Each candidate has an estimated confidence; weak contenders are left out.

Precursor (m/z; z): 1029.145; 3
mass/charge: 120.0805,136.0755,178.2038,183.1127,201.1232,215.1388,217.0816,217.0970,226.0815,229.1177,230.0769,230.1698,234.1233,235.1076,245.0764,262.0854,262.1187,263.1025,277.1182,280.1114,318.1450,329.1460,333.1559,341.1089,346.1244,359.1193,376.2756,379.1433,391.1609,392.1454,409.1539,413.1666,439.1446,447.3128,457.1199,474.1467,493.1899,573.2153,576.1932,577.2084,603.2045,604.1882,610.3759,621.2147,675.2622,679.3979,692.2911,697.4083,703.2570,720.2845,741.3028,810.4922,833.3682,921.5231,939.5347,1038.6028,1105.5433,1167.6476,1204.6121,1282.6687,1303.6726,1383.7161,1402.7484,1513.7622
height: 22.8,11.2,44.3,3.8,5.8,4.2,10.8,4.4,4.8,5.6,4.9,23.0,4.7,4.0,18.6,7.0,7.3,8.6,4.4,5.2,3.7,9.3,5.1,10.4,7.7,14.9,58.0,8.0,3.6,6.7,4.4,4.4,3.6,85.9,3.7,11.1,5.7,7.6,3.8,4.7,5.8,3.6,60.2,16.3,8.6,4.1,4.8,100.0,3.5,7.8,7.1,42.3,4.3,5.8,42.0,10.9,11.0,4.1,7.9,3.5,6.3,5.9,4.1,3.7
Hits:
* FDENDVITC[+57.0215]FANFETDEVELSYAK[+229.1629] [high]
Modifications: carbamidomethylation on C9 and a TMT 6/10/11-plex tag on K24; Elemental formula: C134[13C]4H202N29[15N]O48S; Calculated monoisotopic mass: 3084.4113 Da; Intensity explained: 83%; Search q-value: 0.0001; Source protein: Heterogeneous nuclear ribonucleoprotein U (Hnrnpu, Q8VEK3); Location: 376-399; Organism: Mus musculus; Measured neutral mass: 3084.413 Da; Order taken from the database: F1-D2, N4-D5, T8-E14
Fragment annotation: F immonium at 120.0805 | Y immonium at 136.0755 | internal LS-H2O at 183.1127 | internal LS at 201.1232 | internal IT at 215.1388 | internal TD at 217.0816 | internal EV at 229.1177 | internal ND at 230.0769 | intact tag at 230.1698 | internal NF-CO at 234.1233 | a2 at 235.1076 | internal DE at 245.0764 | internal TC[+57.0215] at 262.0854 | internal NF at 262.1187 | b2 at 263.1025 | internal FE at 277.1182 | internal NDV at 329.1460 | internal FAN at 333.1559 | internal DEN-H2O at 341.1089 | internal ETD at 346.1244 | internal DEN at 359.1193 | y1 at 376.2756 | internal C[+57.0215]FA at 379.1433 | internal NFE at 391.1609 | b3 at 392.1454 | internal TC[+57.0215]F at 409.1539 | y2 at 447.3128 | internal DEND at 474.1467 | internal C[+57.0215]FAN at 493.1899 | b5-H2O at 603.2045 | b5-NH3 at 604.1882 | y3 at 610.3759 | b5 at 621.2147 | y4-H2O at 679.3979 | a6 at 692.2911 | y4 at 697.4083 | b6-NH3 at 703.2570 | b6 at 720.2845 | y5 at 810.4922 | b7 at 833.3682 | y6-H2O at 921.5231 | y6 at 939.5347 | y7 at 1038.6028 | y8 at 1167.6476 | y9 at 1282.6687 | y10 at 1383.7161

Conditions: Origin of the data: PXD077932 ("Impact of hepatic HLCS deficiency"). The origin of the sample is Mus musculus. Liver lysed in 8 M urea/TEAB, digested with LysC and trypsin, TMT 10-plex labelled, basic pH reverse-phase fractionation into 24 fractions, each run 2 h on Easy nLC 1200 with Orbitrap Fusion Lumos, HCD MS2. Experimental condition: run type: fraction series; material: liver; genotype: Hlcs floxed; time: 24 h fasted; tmt mix: eGFP-injected control and iCre-injected Hlcs liver knockout; fraction: 18. Cleaved with trypsin. Spectra were acquired by HCD fragmentation; the instrument was Orbitrap Fusion Lumos.